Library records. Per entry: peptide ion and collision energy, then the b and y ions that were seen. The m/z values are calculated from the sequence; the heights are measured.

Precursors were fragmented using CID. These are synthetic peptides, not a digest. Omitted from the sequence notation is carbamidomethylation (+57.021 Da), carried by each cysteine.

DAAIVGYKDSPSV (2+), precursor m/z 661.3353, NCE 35
187.071	1	b2
205.118	2	y2
258.108	21	b3
302.171	13	y3
371.193	34	b4
389.203	2	y4
470.261	33	b5
476.243	2	y9++
504.230	2	y5
510.753	1	b10++
527.282	12	b6
532.785	5	y10++
559.280	8	b11++
568.303	9	y11++
602.796	15	b12++
603.822	3	y12++
632.325	20	y6
690.346	10	b7
795.388	21	y7
818.441	3	b8
852.410	100	y8
933.468	8	b9
951.478	81	y9
1020.500	28	b10
1064.562	6	y10
1117.552	2	b11

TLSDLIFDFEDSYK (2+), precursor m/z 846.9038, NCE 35
310.176	1	y2
397.208	3	y3
417.198	3	b4
512.235	24	y4
530.282	10	b5
641.278	7	y5
643.366	19	b6
739.838	4	y12++
788.346	11	y6
790.435	9	b7
903.373	30	y7
905.461	7	b8
1050.442	100	y8
1052.530	5	b9
1163.526	44	y9
1181.573	4	b10
1276.610	6	y10
1296.599	3	b11
1383.631	1	b12
1391.637	4	y11
1478.669	16	y12
1546.695	1	b13

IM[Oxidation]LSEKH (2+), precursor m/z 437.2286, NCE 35
156.077	60	y1
261.127	56	b2
284.172	16	y2
374.211	20	b3
380.687	60	y6++
413.214	12	y3
461.243	8	b4
500.246	28	y4
590.285	24	b5
613.330	100	y5
718.380	20	b6
760.366	12	y6

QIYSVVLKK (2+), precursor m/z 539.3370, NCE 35
242.150	14	b2
388.292	29	y3
418.766	29	y7++
487.360	29	y4
673.461	57	y6
836.524	100	y7

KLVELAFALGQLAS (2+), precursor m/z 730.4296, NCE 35
242.186	2	b2
290.171	4	y3
341.255	7	b3
401.247	1	b7++
418.230	2	y4
470.297	10	b4
475.251	16	y5
493.308	3	b9++
521.818	2	b10++
583.381	36	b5
585.848	31	b11++
588.335	29	y6
642.390	100	b12++
654.419	58	b6
659.372	46	y7
677.908	62	b13++
801.487	54	b7
806.441	37	y8
872.524	47	b8
877.478	24	y9
985.608	79	b9
990.562	8	y10
1042.630	9	b10
1119.604	11	y11
1170.688	37	b11
1218.673	3	y12
1283.772	11	b12

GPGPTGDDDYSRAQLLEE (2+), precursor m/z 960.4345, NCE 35
390.187	3	y3
410.203	5	b5
467.225	2	b6
503.271	6	y4
582.252	9	b7
609.755	1	b12++
631.330	3	y5
645.273	2	b13++
669.812	3	y11++
697.279	11	b8
702.367	4	y6
709.303	21	b14++
727.326	2	y12++
755.836	4	y13++
765.845	26	b15++
806.360	3	y14++
812.306	22	b9
822.387	77	b16++
854.887	31	y15++
858.468	14	y7
883.397	13	y16++
886.908	100	b17++
931.924	6	y17++
945.500	12	y8
975.369	2	b10
1062.401	5	b11
1108.563	31	y9
1218.502	12	b12
1223.590	24	y10
1289.539	11	b13
1338.617	20	y11
1417.598	20	b14
1453.644	6	y12
1510.666	13	y13
1530.682	9	b15
1611.713	3	y14
1643.766	3	b16
1708.766	1	y15
1765.787	6	y16